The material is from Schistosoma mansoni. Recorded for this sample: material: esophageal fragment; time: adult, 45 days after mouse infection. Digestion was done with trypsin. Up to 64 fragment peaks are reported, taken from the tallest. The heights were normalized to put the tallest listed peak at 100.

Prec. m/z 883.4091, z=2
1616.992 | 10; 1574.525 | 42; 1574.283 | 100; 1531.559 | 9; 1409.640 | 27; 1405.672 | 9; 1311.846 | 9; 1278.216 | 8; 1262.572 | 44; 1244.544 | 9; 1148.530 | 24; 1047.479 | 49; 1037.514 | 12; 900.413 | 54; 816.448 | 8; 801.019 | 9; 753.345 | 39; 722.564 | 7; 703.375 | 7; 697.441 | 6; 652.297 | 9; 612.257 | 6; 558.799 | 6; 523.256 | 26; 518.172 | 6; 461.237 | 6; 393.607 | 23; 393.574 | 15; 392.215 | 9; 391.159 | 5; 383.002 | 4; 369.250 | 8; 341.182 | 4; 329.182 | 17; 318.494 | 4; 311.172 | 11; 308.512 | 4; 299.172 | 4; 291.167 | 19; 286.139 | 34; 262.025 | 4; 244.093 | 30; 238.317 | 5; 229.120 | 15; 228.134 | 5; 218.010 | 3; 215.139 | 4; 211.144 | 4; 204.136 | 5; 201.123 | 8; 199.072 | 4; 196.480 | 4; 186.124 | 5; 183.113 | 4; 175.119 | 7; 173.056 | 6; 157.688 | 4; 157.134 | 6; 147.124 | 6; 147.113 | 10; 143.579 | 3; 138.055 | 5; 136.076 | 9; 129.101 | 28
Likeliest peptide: IDGAFNTFFTEMTSGK, 99%
Modifications: none; Elemental formula: C79H116N18O26S; Calculated monoisotopic mass: 1764.8029 Da; Precursor mass error: +0.4 ppm; Bonds covered: 14 of 15; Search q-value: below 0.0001; Protein: Tubulin alpha chain (Q26444); Organism: Schistosoma mansoni; Neutral mass: 1764.804 Da; Order not shown by the fragments: I1-D2
Fragment assignments:
m/z 129.101: y1-H2O+
m/z 147.113: y1+
m/z 173.056: int. DG
m/z 186.124: y2-H2O+
m/z 201.123: a2+
m/z 204.136: y2+
m/z 229.120: b2+
m/z 244.093: int. DGA
m/z 286.139: b3+
m/z 291.167: y3+
m/z 391.159: int. DGAF
m/z 392.215: y4+
m/z 523.256: y5+
m/z 652.297: y6+
m/z 753.345: y7+
m/z 900.413: y8+
m/z 1047.479: y9+
m/z 1148.530: y10+
m/z 1262.572: y11+
m/z 1409.640: y12+